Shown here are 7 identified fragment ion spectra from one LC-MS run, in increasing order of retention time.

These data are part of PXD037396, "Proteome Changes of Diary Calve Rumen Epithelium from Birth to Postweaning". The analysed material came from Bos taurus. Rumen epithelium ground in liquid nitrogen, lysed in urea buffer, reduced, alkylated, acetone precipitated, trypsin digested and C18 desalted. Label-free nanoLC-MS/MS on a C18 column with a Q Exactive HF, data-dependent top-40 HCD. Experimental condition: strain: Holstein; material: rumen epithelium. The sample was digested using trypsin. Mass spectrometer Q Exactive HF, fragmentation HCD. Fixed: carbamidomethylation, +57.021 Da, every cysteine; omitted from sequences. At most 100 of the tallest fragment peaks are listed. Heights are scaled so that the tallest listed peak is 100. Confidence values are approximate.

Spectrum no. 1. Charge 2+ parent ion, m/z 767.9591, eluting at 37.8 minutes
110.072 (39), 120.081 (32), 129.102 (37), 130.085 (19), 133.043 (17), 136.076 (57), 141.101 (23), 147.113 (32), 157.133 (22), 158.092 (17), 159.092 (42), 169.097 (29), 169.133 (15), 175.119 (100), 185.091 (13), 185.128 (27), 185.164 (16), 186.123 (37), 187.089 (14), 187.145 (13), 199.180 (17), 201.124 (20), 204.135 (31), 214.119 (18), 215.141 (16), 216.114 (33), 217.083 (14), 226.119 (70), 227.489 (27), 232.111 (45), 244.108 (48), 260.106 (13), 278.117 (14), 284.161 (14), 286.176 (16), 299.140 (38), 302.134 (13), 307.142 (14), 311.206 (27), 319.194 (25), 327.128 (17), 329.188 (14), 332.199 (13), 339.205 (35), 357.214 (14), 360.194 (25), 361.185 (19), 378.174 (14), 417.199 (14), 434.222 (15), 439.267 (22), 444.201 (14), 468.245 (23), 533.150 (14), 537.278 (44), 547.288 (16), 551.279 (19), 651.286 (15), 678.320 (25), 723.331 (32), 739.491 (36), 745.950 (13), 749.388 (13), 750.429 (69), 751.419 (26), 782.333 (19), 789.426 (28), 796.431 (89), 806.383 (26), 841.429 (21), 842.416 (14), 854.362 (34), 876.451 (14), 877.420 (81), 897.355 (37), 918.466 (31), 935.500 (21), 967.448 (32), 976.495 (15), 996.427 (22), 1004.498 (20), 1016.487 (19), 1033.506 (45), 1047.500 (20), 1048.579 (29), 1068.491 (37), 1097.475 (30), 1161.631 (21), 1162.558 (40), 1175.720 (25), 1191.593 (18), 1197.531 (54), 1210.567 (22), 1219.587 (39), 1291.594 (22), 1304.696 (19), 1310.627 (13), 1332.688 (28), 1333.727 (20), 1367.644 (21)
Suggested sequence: AITAILRPPLEQGR
Assignment confidence: fairly high
Calculated mass: 1533.8991 Da; Backbone bonds with an ion: 6 of 13
Fragment ions: 157.133 [a2]; 158.092 [y1-NH3]; 175.119 [y1]; 185.128 [b2]; 286.176 [b3]; 339.205 [b4-H2O]; 357.214 [b4]; 360.194 [y3]; 739.491 [b7]; 796.431 [y7]; 935.500 [y8-NH3]; 1048.579 [y9-NH3]; 1175.720 [b11]

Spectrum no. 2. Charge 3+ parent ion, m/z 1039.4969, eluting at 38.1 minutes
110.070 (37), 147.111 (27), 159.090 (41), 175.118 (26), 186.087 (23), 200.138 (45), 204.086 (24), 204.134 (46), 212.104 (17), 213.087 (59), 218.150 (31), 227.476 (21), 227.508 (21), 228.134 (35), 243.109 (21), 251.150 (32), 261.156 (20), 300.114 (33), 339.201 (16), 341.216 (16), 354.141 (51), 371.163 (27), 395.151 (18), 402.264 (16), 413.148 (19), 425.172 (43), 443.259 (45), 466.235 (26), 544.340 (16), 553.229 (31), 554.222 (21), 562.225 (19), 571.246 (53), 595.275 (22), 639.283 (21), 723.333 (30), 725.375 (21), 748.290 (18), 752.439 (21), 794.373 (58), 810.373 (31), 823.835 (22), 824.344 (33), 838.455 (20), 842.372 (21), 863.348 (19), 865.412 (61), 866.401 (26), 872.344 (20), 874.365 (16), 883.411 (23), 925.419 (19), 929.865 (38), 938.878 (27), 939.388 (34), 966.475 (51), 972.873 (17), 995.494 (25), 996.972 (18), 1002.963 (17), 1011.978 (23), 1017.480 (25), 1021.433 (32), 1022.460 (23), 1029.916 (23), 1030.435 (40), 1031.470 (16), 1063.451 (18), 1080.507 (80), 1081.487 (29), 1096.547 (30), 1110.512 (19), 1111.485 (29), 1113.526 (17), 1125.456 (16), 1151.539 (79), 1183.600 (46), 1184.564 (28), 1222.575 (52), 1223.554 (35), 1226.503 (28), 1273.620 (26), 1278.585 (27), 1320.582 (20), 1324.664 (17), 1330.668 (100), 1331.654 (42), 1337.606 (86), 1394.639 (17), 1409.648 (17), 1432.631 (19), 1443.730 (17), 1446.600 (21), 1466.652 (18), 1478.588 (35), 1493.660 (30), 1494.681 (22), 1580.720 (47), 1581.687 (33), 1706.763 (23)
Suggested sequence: QGGQAEPLQKEELQSGVDAANTAAQEYQR
Assignment confidence: high
Calculated mass: 3115.4806 Da; Backbone bonds with an ion: 16 of 28
Fragment ions: 175.118 [y1]; 186.087 [b2]; 243.109 [b3]; 339.201 [int PLQ]; 354.141 [b4-NH3]; 371.163 [b4]; 425.172 [b5-NH3]; 466.235 [y3]; 553.229 [b6-H2O]; 554.222 [b6-NH3]; 571.246 [b6]; 595.275 [y4]; 723.333 [y5]; 725.375 [int PLQKEE]; 794.373 [y6]; 865.412 [y7]; 966.475 [y8]; 1031.470 [y19-H2O²⁺]; 1080.507 [y9]; 1151.539 [y10]; 1222.575 [y11]; 1273.620 [y23²⁺]; 1278.585 [b12-NH3]; 1320.582 [y12-NH3]; 1337.606 [y12]; 1580.720 [y15]

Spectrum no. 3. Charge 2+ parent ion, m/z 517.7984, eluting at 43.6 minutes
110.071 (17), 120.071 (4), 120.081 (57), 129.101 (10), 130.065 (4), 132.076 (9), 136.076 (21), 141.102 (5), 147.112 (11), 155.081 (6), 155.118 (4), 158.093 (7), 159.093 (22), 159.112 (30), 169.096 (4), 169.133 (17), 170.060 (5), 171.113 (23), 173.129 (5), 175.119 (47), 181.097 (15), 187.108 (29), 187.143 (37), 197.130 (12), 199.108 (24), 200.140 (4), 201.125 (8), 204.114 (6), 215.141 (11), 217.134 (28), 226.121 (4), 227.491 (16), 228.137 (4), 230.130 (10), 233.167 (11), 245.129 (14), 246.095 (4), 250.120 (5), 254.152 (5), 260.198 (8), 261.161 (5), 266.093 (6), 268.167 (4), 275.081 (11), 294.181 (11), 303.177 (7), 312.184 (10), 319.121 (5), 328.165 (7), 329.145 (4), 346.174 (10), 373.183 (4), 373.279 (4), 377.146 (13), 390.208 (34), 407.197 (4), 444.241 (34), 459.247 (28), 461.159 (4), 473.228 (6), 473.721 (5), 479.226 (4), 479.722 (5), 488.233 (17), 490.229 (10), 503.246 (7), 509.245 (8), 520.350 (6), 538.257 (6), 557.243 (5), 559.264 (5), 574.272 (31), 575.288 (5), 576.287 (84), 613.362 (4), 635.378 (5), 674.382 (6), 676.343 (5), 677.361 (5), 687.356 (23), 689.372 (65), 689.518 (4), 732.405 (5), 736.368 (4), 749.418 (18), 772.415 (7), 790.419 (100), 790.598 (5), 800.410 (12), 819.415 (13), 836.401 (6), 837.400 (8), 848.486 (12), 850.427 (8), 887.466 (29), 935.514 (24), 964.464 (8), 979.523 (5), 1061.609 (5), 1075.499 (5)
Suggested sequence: VSVNDFIIK
Assignment confidence: high
Calculated mass: 1033.5808 Da; Backbone bonds with an ion: 8 of 8
Fragment ions: 120.081 [Imm-F]; 129.101 [y1-H2O]; 147.112 [y1]; 159.112 [a2]; 169.096 [b2-H2O]; 187.108 [b2]; 260.198 [y2]; 268.167 [b3-H2O]; 373.279 [y3]; 520.350 [y4]; 635.378 [y5]; 732.405 [y6-NH3]; 749.418 [y6]; 848.486 [y7]; 935.514 [y8]
Apparently also in the isolation window: NCWQNYLDFHR, 3+, precursor 518.23. Ions: 175.119 [y1]; 275.081 [b2]; 459.247 [y3]; 461.159 [b3]; 574.272 [y4]; 687.356 [y5]; 964.464 [y7]

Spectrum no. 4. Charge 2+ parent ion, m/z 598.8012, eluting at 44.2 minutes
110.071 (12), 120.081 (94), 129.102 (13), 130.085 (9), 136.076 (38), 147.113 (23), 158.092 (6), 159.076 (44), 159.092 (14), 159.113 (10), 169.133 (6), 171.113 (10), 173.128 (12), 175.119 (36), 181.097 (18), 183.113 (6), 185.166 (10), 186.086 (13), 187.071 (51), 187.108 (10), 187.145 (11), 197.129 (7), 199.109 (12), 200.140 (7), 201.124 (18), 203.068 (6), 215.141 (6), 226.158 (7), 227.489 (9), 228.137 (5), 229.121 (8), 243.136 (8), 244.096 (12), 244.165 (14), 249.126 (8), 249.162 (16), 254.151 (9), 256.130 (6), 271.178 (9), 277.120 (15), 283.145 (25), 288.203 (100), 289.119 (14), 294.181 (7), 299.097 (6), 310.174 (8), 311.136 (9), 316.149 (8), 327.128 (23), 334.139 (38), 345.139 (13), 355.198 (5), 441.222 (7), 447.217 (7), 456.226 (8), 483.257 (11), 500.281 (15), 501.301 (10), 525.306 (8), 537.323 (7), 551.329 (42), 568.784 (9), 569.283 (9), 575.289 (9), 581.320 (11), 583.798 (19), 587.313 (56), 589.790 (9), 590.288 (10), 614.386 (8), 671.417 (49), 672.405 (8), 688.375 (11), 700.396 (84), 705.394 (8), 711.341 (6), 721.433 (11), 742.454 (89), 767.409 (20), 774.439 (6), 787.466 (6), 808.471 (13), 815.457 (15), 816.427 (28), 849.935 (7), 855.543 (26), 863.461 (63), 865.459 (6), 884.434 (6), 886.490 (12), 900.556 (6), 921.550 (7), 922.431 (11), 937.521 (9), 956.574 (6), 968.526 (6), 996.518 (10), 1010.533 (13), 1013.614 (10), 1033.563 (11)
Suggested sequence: DAFYLSPDIR
Assignment confidence: high
Calculated mass: 1195.5873 Da; Backbone bonds with an ion: 7 of 9
Fragment ions: 120.081 [Imm-F]; 136.076 [Imm-Y]; 158.092 [y1-NH3]; 159.076 [a2]; 175.119 [y1]; 187.071 [b2]; 271.178 [y2-NH3]; 288.203 [y2]; 334.139 [b3]; 483.257 [y4-NH3]; 500.281 [y4]; 587.313 [y5]; 589.790 [precursor-H2O²⁺]; 590.288 [precursor-NH3²⁺]; 700.396 [y6]; 863.461 [y7]; 1010.533 [y8]

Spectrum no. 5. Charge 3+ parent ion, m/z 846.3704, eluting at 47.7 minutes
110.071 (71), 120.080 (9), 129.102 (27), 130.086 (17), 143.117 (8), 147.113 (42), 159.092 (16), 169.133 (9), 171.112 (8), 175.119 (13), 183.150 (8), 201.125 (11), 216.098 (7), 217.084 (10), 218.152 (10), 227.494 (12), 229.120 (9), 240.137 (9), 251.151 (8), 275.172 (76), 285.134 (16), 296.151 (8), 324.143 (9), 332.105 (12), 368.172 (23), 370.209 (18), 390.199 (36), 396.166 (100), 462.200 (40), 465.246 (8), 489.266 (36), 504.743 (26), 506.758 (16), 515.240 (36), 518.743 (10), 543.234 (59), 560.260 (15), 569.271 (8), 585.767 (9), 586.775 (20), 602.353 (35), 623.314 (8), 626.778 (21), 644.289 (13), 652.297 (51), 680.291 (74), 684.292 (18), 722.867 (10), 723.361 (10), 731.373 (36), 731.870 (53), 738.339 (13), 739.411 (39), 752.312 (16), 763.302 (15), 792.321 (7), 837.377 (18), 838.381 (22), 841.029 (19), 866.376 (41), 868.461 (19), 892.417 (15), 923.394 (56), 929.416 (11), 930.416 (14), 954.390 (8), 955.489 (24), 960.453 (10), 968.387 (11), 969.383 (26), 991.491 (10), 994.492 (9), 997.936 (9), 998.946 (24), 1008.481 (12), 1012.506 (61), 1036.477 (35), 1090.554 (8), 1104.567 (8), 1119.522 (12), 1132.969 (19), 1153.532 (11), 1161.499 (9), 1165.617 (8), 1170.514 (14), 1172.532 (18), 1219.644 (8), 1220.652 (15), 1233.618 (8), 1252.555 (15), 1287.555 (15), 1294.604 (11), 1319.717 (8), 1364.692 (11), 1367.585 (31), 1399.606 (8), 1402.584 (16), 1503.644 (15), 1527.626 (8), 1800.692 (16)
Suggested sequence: [-17.0265]-QFHFHWGAVNEWGSEHTVDDR
Assignment confidence: fairly high
Calculated mass: 2536.0945 Da; Backbone bonds with an ion: 6 of 20
Fragment ions: 110.071 [Imm-H]; 120.080 [Imm-F]; 159.092 [Imm-W]; 175.119 [y1]; 368.172 [a3]; 396.166 [b3]; 462.200 [b7²⁺]; 515.240 [a4]; 543.234 [b4]; 652.297 [a5]; 680.291 [b5]; 838.381 [a6]; 866.376 [b6]; 923.394 [b7]; 929.416 [y16²⁺]; 997.936 [y17²⁺]

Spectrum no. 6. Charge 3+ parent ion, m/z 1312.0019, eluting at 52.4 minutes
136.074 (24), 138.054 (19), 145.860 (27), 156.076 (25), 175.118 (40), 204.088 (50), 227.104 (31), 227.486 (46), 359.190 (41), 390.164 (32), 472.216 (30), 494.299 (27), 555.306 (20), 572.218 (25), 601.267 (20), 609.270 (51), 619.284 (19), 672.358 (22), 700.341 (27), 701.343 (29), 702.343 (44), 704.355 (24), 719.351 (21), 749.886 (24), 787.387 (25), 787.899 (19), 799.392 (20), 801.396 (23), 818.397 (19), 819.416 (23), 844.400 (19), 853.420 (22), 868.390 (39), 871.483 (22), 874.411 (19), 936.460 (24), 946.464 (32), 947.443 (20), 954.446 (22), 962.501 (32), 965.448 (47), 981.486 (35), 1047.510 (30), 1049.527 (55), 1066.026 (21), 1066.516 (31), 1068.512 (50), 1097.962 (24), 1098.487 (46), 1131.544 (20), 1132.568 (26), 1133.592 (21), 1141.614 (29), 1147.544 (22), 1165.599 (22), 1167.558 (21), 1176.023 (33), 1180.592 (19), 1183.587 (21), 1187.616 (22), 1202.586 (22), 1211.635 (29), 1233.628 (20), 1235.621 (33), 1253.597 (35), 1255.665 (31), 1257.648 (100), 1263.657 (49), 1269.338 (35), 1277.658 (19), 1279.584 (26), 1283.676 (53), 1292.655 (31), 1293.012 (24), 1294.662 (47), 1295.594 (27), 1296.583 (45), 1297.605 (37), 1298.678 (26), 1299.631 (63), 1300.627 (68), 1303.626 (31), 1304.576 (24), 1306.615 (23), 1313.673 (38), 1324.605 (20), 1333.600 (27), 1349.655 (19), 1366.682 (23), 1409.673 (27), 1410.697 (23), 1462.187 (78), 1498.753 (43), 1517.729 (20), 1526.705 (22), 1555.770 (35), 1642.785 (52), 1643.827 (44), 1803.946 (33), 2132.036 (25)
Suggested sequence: TLENLTPDTKYEVSVIPEYVSGPGSPLTGNAATEEVR
Assignment confidence: fairly high
Calculated mass: 3932.9531 Da; Backbone bonds with an ion: 11 of 36
Fragment ions: 136.074 [Imm-Y]; 175.118 [y1]; 672.358 [b6]; 701.343 [y14²⁺]; 704.355 [y6]; 749.886 [y15²⁺]; 787.387 [b14-H2O²⁺]; 946.464 [y9]; 1047.510 [y10]; 1066.026 [y21²⁺]; 1257.648 [y12]; 1498.753 [y15]; 1555.770 [y16]; 1642.785 [y17]; 1803.946 [b16]

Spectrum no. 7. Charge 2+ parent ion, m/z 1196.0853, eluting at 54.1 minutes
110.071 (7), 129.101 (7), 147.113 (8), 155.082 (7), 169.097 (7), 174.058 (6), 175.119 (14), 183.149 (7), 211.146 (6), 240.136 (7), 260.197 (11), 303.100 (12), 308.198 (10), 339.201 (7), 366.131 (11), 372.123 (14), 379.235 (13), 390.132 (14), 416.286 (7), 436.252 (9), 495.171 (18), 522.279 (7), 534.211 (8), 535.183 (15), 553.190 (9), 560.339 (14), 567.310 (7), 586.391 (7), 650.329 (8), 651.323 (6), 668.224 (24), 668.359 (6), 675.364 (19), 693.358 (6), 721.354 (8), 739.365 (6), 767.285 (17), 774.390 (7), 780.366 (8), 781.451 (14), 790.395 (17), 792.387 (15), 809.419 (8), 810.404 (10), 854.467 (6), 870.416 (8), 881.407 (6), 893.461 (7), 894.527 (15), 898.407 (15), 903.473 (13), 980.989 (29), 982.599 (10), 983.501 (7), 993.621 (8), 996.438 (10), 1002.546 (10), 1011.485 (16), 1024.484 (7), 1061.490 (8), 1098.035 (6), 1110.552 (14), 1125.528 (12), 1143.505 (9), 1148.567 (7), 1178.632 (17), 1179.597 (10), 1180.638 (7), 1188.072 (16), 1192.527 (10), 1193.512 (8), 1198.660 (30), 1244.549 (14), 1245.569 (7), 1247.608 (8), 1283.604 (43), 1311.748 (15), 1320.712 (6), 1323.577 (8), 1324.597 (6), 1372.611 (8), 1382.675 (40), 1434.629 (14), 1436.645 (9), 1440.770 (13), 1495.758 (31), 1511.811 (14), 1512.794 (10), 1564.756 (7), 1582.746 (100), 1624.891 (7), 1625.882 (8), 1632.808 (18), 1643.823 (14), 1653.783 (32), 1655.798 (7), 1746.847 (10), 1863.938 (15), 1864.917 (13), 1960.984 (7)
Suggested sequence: ATSNGPPLAPLQTFTDEEMMIK
Assignment confidence: high
Calculated mass: 2390.1498 Da; Backbone bonds with an ion: 13 of 21
Fragment ions: 129.101 [y1-H2O]; 147.113 [y1]; 155.082 [b2-H2O]; 260.197 [y2]; 308.198 [int PPL]; 339.201 [int PLQ]; 372.123 [int EEM-H2O]; 379.235 [int PPLA]; 390.132 [int EEM]; 522.279 [y4]; 651.323 [y5]; 721.354 [b8-NH3]; 780.366 [y6]; 792.387 [b9-NH3]; 809.419 [b9]; 980.989 [y17²⁺]; 996.438 [y8]; 1143.505 [y9]; 1244.549 [y10]; 1372.611 [y11]; 1564.756 [y13-H2O]; 1582.746 [y13]; 1653.783 [y14]; 1863.938 [y16]; 1960.984 [y17]